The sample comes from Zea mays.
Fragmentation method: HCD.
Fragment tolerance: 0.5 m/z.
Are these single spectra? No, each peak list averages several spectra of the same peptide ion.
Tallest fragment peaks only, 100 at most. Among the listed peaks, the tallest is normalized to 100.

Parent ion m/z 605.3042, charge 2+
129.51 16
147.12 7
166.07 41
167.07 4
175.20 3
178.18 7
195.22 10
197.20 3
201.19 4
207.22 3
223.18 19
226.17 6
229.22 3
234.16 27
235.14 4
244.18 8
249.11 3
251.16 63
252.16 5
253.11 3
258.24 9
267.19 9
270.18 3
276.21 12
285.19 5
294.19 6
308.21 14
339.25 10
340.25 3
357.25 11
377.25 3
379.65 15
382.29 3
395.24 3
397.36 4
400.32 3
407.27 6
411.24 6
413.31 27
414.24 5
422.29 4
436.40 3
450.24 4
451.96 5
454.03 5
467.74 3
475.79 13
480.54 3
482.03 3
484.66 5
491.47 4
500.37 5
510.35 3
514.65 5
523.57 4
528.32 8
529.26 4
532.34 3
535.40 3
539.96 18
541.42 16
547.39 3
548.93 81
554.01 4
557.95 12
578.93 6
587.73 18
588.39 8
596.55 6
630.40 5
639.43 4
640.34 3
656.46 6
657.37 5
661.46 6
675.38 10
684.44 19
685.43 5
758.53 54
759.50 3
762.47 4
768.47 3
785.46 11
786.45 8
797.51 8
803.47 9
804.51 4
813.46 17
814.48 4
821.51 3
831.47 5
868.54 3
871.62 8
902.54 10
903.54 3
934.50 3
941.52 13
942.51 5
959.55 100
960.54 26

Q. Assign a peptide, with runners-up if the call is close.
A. IHGVQFDHEK (prob. 99%)

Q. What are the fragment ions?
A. 147.12 -> y1+ +K; 276.21 -> y2+ +E; 413.31 -> y3+ +H; 528.32 -> y4+ +D; 675.38 -> y5+ +F; 803.47 -> y6+ +Q; 902.54 -> y7+ +V; 959.55 -> y8+ +G; 548.93 -> y9++ +H; 251.16 -> b2+ +IH; 308.21 -> b3+ +G; 407.27 -> b4+ +V; 535.40 -> b5+ +Q; 797.51 -> b7+ +FD; 934.50 -> b8+ +H; 258.24 -> y2-H2O+; 395.24 -> y3-H2O+; 785.46 -> y6-H2O+; 941.52 -> y8-H2O+; 539.96 -> y9-H2O++; 234.16 -> b2-NH3+; 223.18 -> a2+; 414.24 -> y3+ iso1; 804.51 -> y6+ iso1; 903.54 -> y7+ iso1; 960.54 -> y8+ iso1

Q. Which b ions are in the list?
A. b2, b3, b4, b5, b7 and b8.

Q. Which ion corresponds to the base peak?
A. For m/z 959.55, the assignment is y8+: the last 8 residues (GVQFDHEK), charge 1+.